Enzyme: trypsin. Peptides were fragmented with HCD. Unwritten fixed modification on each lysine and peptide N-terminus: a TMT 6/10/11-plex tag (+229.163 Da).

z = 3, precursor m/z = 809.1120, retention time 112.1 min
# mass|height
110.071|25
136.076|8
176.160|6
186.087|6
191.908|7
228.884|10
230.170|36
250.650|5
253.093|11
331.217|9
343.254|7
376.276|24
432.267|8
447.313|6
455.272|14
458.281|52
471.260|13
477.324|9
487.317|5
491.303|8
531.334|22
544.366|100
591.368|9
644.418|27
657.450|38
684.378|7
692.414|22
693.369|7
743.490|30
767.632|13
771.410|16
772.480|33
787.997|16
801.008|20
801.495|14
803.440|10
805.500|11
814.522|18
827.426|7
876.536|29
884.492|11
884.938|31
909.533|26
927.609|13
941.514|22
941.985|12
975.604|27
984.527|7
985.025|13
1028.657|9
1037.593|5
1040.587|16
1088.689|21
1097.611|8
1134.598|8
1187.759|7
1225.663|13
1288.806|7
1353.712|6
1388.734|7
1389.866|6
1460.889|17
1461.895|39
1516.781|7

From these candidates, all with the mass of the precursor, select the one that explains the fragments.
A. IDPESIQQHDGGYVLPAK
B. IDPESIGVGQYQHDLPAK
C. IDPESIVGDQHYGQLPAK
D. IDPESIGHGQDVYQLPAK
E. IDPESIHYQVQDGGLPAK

B fits best. Looking at matched b and y ions, we get 11 for A, 23 for B, 13 for C, 12 for D and 11 for E.

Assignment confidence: 99%
Fragment ions: y1 = 376.276; y2 = 447.313; y3 = 544.366; y4 = 657.450; y5 = 772.480; y6 = 909.533; y6^2 = 455.272; y7 = 1037.593; y10^2 = 693.369; y16^2 = 984.527; b1 = 343.254; b2 = 458.281; b4 = 684.378; b5 = 771.410; b6 = 884.492; b7 = 941.514; b8 = 1040.587; b9 = 1097.611; b10 = 1225.663; b11 = 1388.734; b12 = 1516.781; b13^2 = 827.426; b14^2 = 884.938; prec-NH3^3 = 803.440; int GQ = 186.087; int HD = 253.093; H immonium = 110.071; Y immonium = 136.076; cleaved tag = 230.170; y16^2 13C = 985.025
Looks chimeric with: TTVIVAITNTK (2+), giving b2 = 432.267; y2 = 477.324; b3 = 531.334; y3 = 591.368; b4 = 644.418; y4 = 692.414; b5 = 743.490; y5 = 805.500; b6 = 814.522; y6 = 876.536; b7 = 927.609; y7 = 975.604; b8 = 1028.657; y8 = 1088.689; y9 = 1187.759; y10 = 1288.806